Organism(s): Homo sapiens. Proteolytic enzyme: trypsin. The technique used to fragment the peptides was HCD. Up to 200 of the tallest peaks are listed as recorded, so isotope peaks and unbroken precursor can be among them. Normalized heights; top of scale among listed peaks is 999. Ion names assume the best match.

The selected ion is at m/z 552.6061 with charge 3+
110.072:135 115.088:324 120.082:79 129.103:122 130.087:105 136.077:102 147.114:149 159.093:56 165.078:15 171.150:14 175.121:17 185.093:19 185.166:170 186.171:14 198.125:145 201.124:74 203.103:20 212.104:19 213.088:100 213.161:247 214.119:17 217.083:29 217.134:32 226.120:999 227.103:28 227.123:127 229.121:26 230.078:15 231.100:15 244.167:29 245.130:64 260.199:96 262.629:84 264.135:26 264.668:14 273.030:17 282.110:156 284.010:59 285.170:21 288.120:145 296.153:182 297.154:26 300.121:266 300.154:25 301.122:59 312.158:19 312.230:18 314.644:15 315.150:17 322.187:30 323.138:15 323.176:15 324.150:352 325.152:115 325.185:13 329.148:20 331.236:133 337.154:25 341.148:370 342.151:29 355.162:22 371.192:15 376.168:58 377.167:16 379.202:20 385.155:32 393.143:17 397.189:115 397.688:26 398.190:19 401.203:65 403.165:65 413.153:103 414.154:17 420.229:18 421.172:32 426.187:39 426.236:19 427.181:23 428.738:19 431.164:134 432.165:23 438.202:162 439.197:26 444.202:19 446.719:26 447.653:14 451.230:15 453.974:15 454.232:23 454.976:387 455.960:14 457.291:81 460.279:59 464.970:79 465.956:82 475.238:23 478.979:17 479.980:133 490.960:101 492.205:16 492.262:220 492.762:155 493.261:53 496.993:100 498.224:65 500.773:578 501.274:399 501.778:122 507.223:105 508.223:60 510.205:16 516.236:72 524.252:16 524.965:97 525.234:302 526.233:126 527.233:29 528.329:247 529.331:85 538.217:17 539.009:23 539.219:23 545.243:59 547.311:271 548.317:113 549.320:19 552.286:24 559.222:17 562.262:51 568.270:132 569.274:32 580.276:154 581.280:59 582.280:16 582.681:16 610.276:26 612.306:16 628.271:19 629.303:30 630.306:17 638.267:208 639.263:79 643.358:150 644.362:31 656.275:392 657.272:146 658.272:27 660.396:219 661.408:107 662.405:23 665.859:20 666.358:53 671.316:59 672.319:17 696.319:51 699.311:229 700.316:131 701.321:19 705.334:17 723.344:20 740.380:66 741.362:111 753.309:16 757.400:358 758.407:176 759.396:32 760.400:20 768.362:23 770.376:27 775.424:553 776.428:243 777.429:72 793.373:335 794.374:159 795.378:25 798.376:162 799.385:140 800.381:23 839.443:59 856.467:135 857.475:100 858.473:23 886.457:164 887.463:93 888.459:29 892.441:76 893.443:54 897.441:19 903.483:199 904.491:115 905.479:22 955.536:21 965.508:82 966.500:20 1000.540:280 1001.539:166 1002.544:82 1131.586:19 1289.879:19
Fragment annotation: 147.114 y(1) +K, 260.199 y(2) +L, 331.236 y(3) +A, 460.279 y(4) +E, 547.311 y(5) +S, 660.396 y(6) +L, 775.424 y(7) +D, 903.483 y(8) +Q, 1000.540 y(9) +P, 500.773 y(9)²⁺, 1131.586 y(10) +M, 226.120 b(2) +PQ, 323.176 b(3) +P, 438.202 b(4) +D, 525.234 b(5) +S, 656.275 b(6) +M, 129.103 y(1)-H2O, 130.087 y(1)-NH3, 322.187 y(6)-NH3²⁺, 886.457 y(8)-NH3, 492.262 y(9)-NH3²⁺, 421.172 b(4)-NH3, 507.223 b(5)-H2O, 638.267 b(6)-H2O, 198.125 a(2), 185.093 int PD-CO, 201.124 int LS, 213.088 int PD, 217.083 int SE, 229.121 int DL, 282.110 int PDS-H2O, 288.120 int SEA, 300.121 int PDS, 341.148 int QPD, 401.203 int LSEA, 431.164 int PDSM, 454.232 int PQDL, 227.123 b(2)+i, 301.122 int PDS+i, 342.151 int QPD+i, 432.165 int PDSM+i, 492.762 y(9)-NH3²⁺+i, 493.261 y(9)-NH3²⁺+2i, 501.274 y(9)²⁺+i, 501.778 y(9)²⁺+2i, 508.223 b(5)-H2O+i, 526.233 b(5)+i, 527.233 b(5)+2i, 548.317 y(5)+i, 549.320 y(5)+2i, 657.272 b(6)+i, 658.272 b(6)+2i, 776.428 y(7)+i, 777.429 y(7)+2i, 887.463 y(8)-NH3+i, 888.459 y(8)-NH3+2i, 904.491 y(8)+i, 1001.539 y(9)+i, 1002.544 y(9)+2i
Match: PQPDSMPQDLSEALK (near certain, 99%)
Modified residues: none
Chemical formula: C70H114N18O26S
Theoretical neutral mass: 1654.7872 Da
Mass error: +5.6 ppm
Cleavages seen: 13 of 14
Species: Homo sapiens
Order taken from the database: P1-Q2